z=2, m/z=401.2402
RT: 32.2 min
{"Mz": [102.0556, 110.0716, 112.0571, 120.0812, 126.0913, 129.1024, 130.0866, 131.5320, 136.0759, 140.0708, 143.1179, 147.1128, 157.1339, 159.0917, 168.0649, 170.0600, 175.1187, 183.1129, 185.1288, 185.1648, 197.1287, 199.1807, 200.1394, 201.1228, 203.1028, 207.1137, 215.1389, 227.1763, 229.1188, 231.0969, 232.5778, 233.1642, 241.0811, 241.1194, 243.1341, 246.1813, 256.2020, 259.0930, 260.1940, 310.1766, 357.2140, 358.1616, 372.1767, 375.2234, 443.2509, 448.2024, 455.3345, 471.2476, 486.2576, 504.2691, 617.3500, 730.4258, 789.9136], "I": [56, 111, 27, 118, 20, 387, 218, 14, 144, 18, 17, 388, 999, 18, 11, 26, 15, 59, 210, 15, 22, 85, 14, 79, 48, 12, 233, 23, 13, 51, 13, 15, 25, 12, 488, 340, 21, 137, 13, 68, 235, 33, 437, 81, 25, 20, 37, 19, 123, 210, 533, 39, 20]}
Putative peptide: AILEEVK
Reliability: very strong, 99%
Modifications: none
Chemical formula: C36H64N8O12
Calculated monoisotopic mass: 800.4644 Da
Cleavages seen: 5 of 6
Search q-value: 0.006
Neutral mass: 800.466 Da
Residues the ladder does not order: A1-I2
Interpreted peaks:
157.1339,a2
617.3500,y5
243.1341,LE internal
372.1767,LEE internal
147.1128,y1
129.1024,y1-18
246.1813,y2
357.2140,y3-18
215.1389,LE-28 internal
130.0866,y1-17
185.1288,b2
504.2691,y4
259.0930,EE internal
486.2576,y4-18
199.1807,IL-28 internal
375.2234,y3
201.1228,EV-28 internal
102.0556,E immonium
231.0969,EE-28 internal
358.1616,EEV internal
241.0811,EE-18 internal
227.1763,IL internal
471.2476,LEEV internal
229.1188,EV internal

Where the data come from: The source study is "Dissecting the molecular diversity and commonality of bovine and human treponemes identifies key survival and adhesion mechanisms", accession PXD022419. Sample conditions: organism: Treponema pedis; material: cell pellet. Digest: trypsin. Tandem mass spectra were obtained on Q Exactive.